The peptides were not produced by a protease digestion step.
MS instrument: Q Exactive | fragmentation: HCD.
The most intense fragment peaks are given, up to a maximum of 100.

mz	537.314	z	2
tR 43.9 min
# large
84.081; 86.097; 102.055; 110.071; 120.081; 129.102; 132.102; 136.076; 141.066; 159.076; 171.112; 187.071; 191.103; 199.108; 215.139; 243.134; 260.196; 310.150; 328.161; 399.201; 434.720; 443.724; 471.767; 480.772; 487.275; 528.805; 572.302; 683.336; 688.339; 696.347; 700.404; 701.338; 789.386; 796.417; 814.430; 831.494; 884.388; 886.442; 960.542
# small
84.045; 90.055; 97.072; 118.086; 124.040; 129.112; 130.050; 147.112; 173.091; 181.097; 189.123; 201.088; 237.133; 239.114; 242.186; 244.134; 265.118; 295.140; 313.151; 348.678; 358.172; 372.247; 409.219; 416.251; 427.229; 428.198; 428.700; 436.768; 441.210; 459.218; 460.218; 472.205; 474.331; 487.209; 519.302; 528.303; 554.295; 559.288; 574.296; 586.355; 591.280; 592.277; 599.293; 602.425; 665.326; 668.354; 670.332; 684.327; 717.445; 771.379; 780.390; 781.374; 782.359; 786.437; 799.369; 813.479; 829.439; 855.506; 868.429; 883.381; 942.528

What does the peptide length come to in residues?
Residue count: 9.

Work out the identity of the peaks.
[(132.10, "y1"), (260.20, "y2"), (474.33, "y4"), (602.43, "y5"), (717.45, "y6"), (831.49, "y7"), (416.25, "y7²⁺"), (960.54, "y8"), (480.77, "y8²⁺"), (243.13, "b2"), (472.21, "b4"), (814.43, "b7"), (942.53, "b8"), (471.77, "b8²⁺"), (242.19, "y2-H2O"), (813.48, "y7-H2O"), (683.34, "b6-H2O"), (684.33, "b6-NH3"), (796.42, "b7-H2O"), (399.20, "b7-NH3²⁺"), (215.14, "a2"), (786.44, "a7"), (528.30, "prec-H2O²⁺"), (528.81, "prec-NH3²⁺"), (358.17, "int NDK"), (459.22, "int NDKT"), (84.05, "imm. E-H2O"), (84.08, "imm. K-NH3"), (86.10, "imm. L/I"), (102.06, "imm. E")]

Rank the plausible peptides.
LENDKTIKL
Confidence in the match: 0.99
Competing matches: none in contention

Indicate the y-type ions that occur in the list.
y1, y2, y4, y5, y6, y7 and y8.

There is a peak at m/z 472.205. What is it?
That's b4 at m/z 472.205, in other words the first 4 residues (LEND), charge 1+.